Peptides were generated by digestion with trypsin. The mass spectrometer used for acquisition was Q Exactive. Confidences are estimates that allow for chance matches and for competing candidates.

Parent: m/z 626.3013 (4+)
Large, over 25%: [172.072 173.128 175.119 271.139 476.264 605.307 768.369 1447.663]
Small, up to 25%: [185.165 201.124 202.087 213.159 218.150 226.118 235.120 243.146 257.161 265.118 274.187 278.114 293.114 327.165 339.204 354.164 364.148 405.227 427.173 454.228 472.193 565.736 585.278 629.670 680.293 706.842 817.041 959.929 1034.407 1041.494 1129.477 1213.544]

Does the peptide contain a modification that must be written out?
No modifications to list.

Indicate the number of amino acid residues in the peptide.
It contains 23 residues.

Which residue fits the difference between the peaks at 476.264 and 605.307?
Gap of 129.043 observed, consistent with residue mass 129.043 for glutamate (E).

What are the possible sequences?
TVGNVIGNYHPHGDSSVYEAMVR
Estimated probability: 0.99

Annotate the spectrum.
  173.128 a2
  476.264 y4
  768.369 y6
  605.307 y5
  175.119 y1
  172.072 int. GN
  271.139 int. VGN
  1447.663 y13
  185.165 int. VI-CO
  201.124 b2
  265.118 int. YE-CO
  405.227 y3
  213.159 int. VI
  1041.494 y9
  235.120 int. HP
  274.187 y2
  472.193 int. GNYH
  257.161 y2-NH3
  454.228 b5-NH3
  1213.544 y11
  364.148 int. YEA
  959.929 y17++
  293.114 int. YE
  278.114 int. NY